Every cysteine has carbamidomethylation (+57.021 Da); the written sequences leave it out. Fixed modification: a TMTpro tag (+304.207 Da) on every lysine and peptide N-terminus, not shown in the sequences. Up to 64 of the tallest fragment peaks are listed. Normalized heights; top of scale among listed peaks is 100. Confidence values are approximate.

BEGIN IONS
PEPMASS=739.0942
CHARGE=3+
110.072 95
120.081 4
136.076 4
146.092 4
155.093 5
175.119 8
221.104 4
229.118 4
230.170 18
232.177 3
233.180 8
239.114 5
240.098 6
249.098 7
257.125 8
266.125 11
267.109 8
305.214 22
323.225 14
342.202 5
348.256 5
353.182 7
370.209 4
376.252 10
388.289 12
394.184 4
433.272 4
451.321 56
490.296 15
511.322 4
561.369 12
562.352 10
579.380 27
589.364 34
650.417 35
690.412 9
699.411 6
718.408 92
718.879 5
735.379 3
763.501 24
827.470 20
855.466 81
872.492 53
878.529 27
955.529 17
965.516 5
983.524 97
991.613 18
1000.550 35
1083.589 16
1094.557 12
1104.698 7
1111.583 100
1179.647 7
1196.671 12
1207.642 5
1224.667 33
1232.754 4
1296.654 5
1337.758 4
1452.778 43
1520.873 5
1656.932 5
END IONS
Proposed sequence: AGGVEHQQLLDLAQK, probability 0.99
Elemental formula: C85[13C]14H165N23[15N]4O29
Precursor error: -0.4 ppm
Backbone bonds with an ion: 14 of 14
Protein match: Cytochrome b-c1 complex subunit 1, mitochondrial (UQCRC1, P31930)
Species: Homo sapiens
Precursor neutral mass: 2214.261 Da
Order taken from the database: none
Peak annotations:
b8: 1111.583
b7: 983.524
imm H: 110.072
b5: 718.408
b6: 855.466
y1: 451.321
b11: 1452.778
y3: 650.417
b4: 589.364
b9: 1224.667
y2: 579.380
y5: 878.529
y4: 763.501
tag ion: 305.214
a6: 827.470
y6: 991.613
a7: 955.529
a8: 1083.589
b3: 490.296
y2-H2O: 561.369
b8-NH3: 1094.557
a9: 1196.671
HQ internal: 266.125
y2-NH3: 562.352
b1: 376.252
a5: 690.412
EH internal: 267.109
QQ internal: 257.125
EH-H2O internal: 249.098
y7: 1104.698
a1: 348.256
EH-CO internal: 239.114
b7-H2O: 965.516
b9-NH3: 1207.642
LLD internal: 342.202
QQL internal: 370.209
b10: 1337.758
HQQ internal: 394.184
VE internal: 229.118
y8: 1232.754
b2: 433.272

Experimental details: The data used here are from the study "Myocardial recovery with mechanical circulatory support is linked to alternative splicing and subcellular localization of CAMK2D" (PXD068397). The biological source of the sample is Homo sapiens. The protease used was trypsin. Tandem mass spectra were obtained on Q Exactive HF-X. Note that fragments of known charge are reported as if singly charged.